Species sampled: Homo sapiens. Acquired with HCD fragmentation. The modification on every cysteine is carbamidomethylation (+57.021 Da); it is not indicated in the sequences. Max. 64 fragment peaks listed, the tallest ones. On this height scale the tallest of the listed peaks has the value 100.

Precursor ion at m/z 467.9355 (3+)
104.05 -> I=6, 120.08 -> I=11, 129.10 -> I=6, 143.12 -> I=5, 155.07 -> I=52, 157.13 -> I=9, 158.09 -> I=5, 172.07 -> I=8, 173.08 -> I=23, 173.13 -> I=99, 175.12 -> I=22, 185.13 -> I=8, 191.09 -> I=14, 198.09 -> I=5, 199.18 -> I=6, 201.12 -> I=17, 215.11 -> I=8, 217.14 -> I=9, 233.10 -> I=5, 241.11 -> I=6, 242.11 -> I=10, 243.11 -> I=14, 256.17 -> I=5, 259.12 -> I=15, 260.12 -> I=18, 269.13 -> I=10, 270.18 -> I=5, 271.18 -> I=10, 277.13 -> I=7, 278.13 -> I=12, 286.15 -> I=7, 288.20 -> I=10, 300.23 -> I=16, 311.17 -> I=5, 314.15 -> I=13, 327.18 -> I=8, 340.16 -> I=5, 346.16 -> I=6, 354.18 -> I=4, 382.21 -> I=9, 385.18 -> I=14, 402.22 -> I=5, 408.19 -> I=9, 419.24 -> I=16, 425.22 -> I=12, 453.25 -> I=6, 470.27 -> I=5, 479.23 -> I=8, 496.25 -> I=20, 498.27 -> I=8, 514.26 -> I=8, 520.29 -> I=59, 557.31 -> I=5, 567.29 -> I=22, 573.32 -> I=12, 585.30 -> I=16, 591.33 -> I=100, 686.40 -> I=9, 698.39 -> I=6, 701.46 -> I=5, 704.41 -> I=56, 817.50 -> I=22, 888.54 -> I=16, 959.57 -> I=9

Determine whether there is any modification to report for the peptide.
No reportable modification.

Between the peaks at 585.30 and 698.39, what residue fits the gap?
gap=113.09; residue=leucine or isoleucine (L/I); residue mass=113.08

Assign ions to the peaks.
175.12 -> y(1) +R; 288.20 -> y(2) +L; 419.24 -> y(3) +M; 520.29 -> y(4) +T; 591.33 -> y(5) +A; 704.41 -> y(6) +L; 817.50 -> y(7) +L; 888.54 -> y(8) +A; 959.57 -> y(9) +A; 201.12 -> b(2) +SL; 514.26 -> b(7); 585.30 -> b(8) +A; 698.39 -> b(9) +L; 158.09 -> y(1)-17; 271.18 -> y(2)-17; 402.22 -> y(3)-17; 573.32 -> y(5)-18; 686.40 -> y(6)-18; 354.18 -> b(5)-18; 425.22 -> b(6)-18; 496.25 -> b(7)-18; 567.29 -> b(8)-18; 173.13 -> a(2); 557.31 -> a(8); 157.13 -> int AL-28; 172.07 -> int GGG; 185.13 -> int AL; 233.10 -> int TM; 243.11 -> int GGGA; 256.17 -> int AAL; 104.05 -> immonium M

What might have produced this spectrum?
1. SLGGGAAALLATMLR, very high, 99%